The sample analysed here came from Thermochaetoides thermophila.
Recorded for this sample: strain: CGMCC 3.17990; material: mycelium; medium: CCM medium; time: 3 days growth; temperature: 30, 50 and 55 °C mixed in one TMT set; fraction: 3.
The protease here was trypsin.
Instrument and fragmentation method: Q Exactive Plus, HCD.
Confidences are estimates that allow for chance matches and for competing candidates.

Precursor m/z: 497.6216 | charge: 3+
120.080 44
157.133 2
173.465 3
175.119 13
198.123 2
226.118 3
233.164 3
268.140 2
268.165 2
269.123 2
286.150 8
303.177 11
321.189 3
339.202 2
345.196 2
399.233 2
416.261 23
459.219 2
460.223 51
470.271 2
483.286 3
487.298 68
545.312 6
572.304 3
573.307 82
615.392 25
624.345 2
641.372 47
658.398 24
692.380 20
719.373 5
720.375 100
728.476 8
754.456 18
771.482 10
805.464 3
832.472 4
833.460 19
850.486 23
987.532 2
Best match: unassigned
Observed mass: 1489.843 Da